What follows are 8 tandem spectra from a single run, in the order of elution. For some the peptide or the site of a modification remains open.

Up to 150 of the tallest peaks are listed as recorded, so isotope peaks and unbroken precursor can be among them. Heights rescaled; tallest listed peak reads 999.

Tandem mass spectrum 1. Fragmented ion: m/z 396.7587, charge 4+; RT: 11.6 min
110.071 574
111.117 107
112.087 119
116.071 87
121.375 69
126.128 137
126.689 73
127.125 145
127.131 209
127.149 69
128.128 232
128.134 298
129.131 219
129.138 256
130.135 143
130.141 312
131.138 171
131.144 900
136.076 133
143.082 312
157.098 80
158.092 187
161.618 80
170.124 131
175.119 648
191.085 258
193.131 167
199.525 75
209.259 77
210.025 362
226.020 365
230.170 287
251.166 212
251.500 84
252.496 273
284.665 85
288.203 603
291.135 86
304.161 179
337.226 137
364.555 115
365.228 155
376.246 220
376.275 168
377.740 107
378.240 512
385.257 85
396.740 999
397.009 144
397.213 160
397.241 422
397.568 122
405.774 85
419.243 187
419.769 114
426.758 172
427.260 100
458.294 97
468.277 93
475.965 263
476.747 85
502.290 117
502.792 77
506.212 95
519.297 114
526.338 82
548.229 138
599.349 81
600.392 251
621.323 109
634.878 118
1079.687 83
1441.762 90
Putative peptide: none found
Measured neutral mass: 1583.006 Da

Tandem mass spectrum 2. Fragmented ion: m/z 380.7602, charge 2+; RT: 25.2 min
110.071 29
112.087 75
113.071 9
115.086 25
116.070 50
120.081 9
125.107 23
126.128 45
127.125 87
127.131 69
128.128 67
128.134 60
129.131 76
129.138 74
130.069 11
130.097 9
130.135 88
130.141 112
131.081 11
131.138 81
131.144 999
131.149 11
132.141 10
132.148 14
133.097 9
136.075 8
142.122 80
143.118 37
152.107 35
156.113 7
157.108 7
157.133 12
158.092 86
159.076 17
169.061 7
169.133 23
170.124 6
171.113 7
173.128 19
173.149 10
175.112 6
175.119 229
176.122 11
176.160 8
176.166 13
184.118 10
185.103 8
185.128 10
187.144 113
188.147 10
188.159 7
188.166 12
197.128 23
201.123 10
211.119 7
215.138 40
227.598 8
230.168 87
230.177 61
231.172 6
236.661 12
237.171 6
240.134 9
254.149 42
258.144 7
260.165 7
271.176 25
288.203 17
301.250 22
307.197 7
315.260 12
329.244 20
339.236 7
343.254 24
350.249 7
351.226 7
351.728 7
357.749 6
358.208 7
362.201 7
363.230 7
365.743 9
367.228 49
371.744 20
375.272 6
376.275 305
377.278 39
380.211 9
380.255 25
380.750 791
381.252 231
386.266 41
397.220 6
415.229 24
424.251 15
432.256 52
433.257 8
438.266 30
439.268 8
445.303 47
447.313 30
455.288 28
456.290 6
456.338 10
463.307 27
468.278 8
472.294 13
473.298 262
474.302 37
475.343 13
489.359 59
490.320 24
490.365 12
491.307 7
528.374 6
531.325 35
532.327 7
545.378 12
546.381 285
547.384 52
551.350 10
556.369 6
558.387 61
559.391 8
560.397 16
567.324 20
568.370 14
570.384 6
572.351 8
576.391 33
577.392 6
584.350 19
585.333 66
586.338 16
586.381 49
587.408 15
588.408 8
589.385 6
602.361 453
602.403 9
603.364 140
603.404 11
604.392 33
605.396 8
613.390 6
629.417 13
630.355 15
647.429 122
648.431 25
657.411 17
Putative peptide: no reliable match
Measured neutral mass: 759.506 Da

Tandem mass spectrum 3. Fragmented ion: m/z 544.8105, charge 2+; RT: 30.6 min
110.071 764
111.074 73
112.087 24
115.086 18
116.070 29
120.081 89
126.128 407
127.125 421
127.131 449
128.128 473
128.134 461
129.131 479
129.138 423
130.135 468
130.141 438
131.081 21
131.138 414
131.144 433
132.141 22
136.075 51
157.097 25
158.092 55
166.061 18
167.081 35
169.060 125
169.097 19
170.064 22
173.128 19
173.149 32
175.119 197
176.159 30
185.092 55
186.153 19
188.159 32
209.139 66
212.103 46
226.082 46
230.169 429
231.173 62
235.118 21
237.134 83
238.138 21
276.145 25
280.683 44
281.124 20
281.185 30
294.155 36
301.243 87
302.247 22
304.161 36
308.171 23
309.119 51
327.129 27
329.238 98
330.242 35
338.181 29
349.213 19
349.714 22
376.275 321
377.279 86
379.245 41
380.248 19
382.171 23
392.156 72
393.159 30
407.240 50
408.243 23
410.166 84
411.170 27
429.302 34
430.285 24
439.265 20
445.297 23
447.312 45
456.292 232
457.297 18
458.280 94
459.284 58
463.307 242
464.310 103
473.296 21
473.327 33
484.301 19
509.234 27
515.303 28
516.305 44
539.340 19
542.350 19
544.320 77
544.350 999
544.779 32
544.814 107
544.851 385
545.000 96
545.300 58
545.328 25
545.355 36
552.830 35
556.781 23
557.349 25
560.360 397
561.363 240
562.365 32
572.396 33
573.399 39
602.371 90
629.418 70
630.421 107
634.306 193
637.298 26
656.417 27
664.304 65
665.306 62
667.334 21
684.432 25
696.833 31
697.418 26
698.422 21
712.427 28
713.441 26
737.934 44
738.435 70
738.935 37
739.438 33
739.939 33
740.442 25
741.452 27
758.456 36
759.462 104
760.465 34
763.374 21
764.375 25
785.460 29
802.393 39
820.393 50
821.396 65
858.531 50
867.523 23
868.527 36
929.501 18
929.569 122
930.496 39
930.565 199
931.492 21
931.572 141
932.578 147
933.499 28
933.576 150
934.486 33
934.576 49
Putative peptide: [TMT6plex]-VEVVEER (75%)
Measured neutral mass: 1087.606 Da
Peak annotations:
112.087 → Imm-R-17
126.128 → reporter ion
127.125 → reporter ion
127.131 → reporter ion
128.128 → reporter ion
128.134 → reporter ion
129.131 → reporter ion
129.138 → reporter ion
130.135 → reporter ion
130.141 → reporter ion
131.138 → reporter ion
131.144 → reporter ion
132.141 → reporter ion iso1
158.092 → y(1)-17
175.119 → y(1)
230.169 → intact tag
231.173 → intact tag iso1
301.243 → a(1)
302.247 → a(1) iso1
304.161 → y(2)
329.238 → b(1)
330.242 → b(1) iso1
430.285 → a(2)
458.280 → b(2)
459.284 → b(2) iso1
539.340 → b(3)-18
544.814 → precursor(2+)
557.349 → b(3)
656.417 → b(4)
785.460 → b(5)

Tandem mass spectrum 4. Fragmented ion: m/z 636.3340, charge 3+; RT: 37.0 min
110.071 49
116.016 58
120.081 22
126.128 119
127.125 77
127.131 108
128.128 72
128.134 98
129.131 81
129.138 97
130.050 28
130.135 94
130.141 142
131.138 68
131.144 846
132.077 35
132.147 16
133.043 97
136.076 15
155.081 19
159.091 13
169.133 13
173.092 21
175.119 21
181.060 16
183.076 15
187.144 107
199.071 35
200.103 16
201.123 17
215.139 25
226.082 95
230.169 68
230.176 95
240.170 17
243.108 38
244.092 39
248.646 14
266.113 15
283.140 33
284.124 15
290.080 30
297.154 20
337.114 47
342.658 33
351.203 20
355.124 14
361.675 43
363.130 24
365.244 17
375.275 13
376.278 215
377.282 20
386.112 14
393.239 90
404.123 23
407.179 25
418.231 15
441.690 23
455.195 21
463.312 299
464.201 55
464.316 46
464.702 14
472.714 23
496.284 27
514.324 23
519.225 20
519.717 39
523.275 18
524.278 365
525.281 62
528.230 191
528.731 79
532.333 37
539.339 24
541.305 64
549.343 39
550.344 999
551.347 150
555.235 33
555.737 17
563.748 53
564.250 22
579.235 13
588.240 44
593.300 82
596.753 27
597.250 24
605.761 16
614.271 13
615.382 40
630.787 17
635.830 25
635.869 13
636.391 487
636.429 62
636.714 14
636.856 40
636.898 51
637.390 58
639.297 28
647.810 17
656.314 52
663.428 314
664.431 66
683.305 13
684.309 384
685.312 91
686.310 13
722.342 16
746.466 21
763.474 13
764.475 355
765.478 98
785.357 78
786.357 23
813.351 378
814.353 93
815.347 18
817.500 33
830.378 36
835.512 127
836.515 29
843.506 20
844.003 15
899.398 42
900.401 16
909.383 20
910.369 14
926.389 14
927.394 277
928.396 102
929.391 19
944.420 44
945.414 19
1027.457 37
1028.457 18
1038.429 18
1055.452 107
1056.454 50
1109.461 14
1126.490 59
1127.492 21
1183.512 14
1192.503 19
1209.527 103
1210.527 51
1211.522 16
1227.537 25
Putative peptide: unidentified
Measured neutral mass: 1905.980 Da

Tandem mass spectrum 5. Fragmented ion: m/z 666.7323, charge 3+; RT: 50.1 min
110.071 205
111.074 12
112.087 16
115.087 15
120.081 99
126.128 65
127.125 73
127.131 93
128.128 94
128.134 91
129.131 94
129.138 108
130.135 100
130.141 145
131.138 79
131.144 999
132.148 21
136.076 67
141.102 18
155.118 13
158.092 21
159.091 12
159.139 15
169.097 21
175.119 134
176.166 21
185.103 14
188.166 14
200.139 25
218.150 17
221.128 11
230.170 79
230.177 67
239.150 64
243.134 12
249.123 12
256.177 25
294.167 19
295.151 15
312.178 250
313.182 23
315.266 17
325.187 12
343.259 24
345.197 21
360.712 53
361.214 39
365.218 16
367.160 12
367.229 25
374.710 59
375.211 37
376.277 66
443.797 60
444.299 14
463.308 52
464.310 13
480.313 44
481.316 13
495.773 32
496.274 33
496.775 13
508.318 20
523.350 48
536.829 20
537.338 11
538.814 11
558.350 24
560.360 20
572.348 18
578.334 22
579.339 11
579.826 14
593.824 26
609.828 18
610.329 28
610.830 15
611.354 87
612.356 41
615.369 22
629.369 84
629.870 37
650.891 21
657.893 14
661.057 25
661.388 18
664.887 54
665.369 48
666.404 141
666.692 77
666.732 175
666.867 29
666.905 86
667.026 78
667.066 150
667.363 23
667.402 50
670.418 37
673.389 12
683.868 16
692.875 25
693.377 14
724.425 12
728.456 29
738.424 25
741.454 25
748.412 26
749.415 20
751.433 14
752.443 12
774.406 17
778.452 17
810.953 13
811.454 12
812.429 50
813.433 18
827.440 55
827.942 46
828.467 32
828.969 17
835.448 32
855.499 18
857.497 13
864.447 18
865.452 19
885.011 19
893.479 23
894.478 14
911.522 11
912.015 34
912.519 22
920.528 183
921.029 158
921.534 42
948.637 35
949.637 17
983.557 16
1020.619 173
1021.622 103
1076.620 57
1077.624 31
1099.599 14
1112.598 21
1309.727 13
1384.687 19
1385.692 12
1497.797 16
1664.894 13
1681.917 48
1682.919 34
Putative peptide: unknown
Measured neutral mass: 1997.175 Da

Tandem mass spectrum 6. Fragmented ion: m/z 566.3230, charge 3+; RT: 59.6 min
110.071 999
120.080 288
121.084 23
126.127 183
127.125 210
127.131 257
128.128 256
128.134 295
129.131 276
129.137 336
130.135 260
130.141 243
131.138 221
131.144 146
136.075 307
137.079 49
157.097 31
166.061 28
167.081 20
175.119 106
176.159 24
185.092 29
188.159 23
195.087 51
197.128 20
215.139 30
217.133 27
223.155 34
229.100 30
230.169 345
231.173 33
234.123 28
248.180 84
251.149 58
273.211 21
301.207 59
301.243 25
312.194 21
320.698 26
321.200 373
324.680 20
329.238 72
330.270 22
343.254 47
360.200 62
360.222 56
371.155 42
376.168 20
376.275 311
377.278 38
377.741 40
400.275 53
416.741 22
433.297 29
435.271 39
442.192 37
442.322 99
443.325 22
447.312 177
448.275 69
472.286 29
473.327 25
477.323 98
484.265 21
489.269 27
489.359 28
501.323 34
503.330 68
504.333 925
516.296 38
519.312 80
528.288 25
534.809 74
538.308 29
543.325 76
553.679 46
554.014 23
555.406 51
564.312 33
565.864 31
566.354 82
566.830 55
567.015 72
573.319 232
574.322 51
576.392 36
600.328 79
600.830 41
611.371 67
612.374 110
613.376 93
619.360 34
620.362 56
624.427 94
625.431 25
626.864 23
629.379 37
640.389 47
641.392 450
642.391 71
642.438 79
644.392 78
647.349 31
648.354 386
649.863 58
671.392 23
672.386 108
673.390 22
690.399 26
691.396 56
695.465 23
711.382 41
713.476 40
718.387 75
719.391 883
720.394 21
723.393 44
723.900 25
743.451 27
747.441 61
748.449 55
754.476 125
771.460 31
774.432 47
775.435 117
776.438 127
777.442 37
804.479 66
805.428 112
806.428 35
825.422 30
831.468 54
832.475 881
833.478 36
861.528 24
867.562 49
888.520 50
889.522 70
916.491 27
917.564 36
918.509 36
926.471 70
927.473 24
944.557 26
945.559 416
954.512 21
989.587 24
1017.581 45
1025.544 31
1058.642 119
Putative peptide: [TMT6plex]-AFLEDLHVAPSLR (40%)
Measured neutral mass: 1695.947 Da
Peak annotations:
110.071 → Imm-H
120.080 → Imm-F
121.084 → Imm-F iso1
126.127 → reporter ion
127.125 → reporter ion
127.131 → reporter ion
128.128 → reporter ion
128.134 → reporter ion
129.131 → reporter ion
129.137 → reporter ion
130.135 → reporter ion
130.141 → reporter ion
131.138 → reporter ion
131.144 → reporter ion
175.119 → y(1)
230.169 → intact tag
231.173 → intact tag iso1
273.211 → a(1)
301.207 → b(1)
448.275 → b(2)
472.286 → y(4)
528.288 → b(7)(2+)
543.325 → y(5)
672.386 → b(4)-18
673.390 → b(4)-18 iso1
690.399 → b(4)
805.428 → b(5)
806.428 → b(5) iso1
918.509 → b(6)
Probable co-eluting peptide: [TMT6plex]-AFAEALLLHGAK[TMT6plex]/3 at m/z 567.01, with y(1) 376.275, y(2) 447.312, y(3) 504.333, b(3) 519.312, y(4) 641.392, b(4) 648.354, b(5) 719.391, y(5) 754.476, b(6) 832.475, y(6) 867.562, b(7) 945.559, b(8) 1058.642

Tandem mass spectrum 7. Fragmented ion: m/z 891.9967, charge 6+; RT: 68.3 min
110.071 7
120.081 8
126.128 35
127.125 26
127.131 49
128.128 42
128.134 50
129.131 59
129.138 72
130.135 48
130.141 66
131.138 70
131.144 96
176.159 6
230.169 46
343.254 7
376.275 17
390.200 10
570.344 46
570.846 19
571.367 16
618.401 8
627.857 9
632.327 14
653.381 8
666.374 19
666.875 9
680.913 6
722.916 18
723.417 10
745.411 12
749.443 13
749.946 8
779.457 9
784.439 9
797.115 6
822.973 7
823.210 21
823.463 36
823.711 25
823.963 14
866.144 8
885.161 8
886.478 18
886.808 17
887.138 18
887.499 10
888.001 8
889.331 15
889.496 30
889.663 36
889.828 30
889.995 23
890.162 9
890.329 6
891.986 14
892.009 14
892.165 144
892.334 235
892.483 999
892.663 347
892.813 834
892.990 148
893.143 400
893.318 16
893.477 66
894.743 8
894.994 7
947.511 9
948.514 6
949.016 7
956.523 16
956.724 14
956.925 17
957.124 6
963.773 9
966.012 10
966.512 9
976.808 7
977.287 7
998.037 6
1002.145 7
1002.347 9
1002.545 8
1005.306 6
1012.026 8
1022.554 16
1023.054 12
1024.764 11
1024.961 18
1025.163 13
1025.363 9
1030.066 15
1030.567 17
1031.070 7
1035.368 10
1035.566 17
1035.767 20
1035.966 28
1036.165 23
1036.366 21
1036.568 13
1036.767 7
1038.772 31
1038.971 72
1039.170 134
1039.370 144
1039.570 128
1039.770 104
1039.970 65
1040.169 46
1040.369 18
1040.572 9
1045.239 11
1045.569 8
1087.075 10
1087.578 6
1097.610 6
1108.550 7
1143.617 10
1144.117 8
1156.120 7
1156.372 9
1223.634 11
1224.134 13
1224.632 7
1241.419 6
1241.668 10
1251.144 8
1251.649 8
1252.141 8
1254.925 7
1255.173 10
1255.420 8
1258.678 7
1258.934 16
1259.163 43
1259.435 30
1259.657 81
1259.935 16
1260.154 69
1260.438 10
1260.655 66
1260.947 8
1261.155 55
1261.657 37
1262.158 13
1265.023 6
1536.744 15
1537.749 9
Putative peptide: unassigned
Measured neutral mass: 5345.937 Da
Several fragments fit a peptide of similar m/z: [TMT6plex]-C[Carbamidomethyl]LELFSELAEDK[TMT6plex]ENYK[TMT6plex]/3 at m/z 892.48, with y(1) 376.275, b(3) 632.327, y(3) 653.381, b(4) 745.411, b(5) 892.483, b(7) 1108.550, b(11) 1536.744

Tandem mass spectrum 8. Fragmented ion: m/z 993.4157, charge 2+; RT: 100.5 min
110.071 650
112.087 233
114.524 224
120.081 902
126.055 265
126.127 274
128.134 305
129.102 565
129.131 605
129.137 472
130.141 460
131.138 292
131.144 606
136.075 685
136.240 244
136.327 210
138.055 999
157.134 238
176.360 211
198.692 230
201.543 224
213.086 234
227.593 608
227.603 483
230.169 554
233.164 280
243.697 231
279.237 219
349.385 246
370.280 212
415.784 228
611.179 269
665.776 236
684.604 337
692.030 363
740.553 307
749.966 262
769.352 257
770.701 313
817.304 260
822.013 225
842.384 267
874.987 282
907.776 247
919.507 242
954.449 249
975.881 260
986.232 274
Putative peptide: no peptide assigned
Measured neutral mass: 1984.817 Da

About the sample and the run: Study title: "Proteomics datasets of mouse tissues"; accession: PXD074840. The analysed material came from Mus musculus. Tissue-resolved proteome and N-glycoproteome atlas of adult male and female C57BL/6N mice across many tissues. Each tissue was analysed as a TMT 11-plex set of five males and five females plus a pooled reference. Digested with trypsin. Note that the data were acquired on Orbitrap Exploris 240 with HCD fragmentation.